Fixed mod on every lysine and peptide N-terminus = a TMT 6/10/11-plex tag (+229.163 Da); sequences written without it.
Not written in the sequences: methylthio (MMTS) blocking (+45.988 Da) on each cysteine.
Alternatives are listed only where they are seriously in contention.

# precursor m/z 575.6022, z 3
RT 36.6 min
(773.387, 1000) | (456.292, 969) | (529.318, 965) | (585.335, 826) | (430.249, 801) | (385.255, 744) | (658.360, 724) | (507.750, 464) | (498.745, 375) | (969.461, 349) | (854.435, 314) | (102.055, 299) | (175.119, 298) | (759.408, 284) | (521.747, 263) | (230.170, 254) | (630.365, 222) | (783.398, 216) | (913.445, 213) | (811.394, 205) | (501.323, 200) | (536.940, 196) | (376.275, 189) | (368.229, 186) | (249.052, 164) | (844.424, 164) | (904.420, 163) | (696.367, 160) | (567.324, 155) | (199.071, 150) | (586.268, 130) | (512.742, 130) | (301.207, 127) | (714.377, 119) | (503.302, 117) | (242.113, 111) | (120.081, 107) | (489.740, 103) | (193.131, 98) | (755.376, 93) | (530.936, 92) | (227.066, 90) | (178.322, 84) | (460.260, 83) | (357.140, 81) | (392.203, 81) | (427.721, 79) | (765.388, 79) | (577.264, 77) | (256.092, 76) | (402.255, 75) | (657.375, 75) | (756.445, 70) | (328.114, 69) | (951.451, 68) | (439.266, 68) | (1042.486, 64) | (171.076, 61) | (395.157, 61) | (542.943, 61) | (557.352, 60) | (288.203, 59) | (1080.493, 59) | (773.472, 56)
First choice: AEVEDAS(ph)EEAPLR, probability 0.99
Calculated monoisotopic mass: 1723.7869 Da; Error: -1.2 ppm; Intensity explained: 69%; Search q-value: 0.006; Protein match: Sarcalumenin (Srl, Q7TQ48); Protein positions: 20-32; Specificity: one end was not made by the enzyme
Interpreted peaks: 773.39 is b5, 456.29 is y4, 529.32 is b3, 585.34 is y5, 430.25 is b2, 385.26 is y3, 658.36 is b4, 969.46 is y9-H3PO4, 854.44 is y8-H3PO4, 102.06 is Imm-E, 175.12 is y1, 230.17 is cleaved tag, 630.37 is a4, 783.40 is y7-H3PO4, 913.45 is b7-H3PO4, 501.32 is a3, 368.23 is y3-NH3, 844.42 is b6, 696.37 is y6-H2O, 567.32 is y5-H2O, 301.21 is b1, 714.38 is y6, 193.13 is y3++, 755.38 is b5-H2O, 392.20 is y7-H3PO4++, 427.72 is y8-H3PO4++, 402.26 is a2, 439.27 is y4-NH3, 1042.49 is b8-H3PO4, 542.94 is parent-H3PO4+++, 288.20 is y2

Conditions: Sample organism: Mus musculus. Sample conditions: strain: C57BL/6J; material: quadriceps muscle; extract: TiO2 phosphopeptide enrichment (acetyl-lysine flow-through); sex: female; mixed groups: young, aged, aged + Corylin, pooled reference. Peptides were generated by digestion with trypsin. Spectra from Orbitrap Fusion Lumos.